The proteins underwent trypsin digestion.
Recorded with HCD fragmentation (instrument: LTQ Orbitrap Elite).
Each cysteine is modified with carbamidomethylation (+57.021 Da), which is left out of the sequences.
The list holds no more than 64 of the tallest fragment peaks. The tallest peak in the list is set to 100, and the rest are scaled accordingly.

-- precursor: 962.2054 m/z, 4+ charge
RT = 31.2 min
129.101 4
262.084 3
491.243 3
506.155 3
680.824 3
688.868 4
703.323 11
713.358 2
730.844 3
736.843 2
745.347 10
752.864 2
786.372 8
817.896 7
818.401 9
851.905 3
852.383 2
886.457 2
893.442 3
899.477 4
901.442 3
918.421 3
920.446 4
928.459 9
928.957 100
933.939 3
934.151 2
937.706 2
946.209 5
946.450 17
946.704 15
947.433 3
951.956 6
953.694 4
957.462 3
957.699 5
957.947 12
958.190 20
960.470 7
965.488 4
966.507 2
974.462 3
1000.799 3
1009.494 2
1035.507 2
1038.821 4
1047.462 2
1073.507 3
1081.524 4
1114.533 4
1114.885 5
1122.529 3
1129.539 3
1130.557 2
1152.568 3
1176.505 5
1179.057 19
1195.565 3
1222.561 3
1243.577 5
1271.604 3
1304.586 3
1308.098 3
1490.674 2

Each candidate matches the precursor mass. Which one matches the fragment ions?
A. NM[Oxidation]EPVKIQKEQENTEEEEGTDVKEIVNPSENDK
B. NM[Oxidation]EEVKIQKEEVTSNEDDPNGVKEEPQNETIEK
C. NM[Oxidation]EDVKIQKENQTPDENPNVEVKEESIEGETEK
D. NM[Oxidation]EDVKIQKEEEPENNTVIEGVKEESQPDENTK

D, that is, NM[Oxidation]EDVKIQKEEEPENNTVIEGVKEESQPDENTK. Count of matched b and y ions: 5 for A, 3 for B, 7 for C and 23 for D.

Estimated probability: 0.99
Interpreted peaks: 491.243: y4; 703.323: y6; 918.421: y8; 1047.462: y9; 1176.505: y10; 1304.586: y11; 730.844: y13++; 851.905: y15++; 901.442: y16++; 951.956: y17++; 1179.057: y21++; 786.372: y21+++; 1243.577: y22++; 1308.098: y23++; 1000.799: y26+++; 1152.568: y30+++; 1195.565: y31+++; 262.084: b2; 506.155: b4; 974.462: b8; 680.824: b11++; 745.347: b12++; 1271.604: b22++; 129.101: y1-H2O; 736.843: b12-NH3++; 957.699: p-H2O++++; 957.947: p-NH3++++; 958.190: p-NH3++++ isotope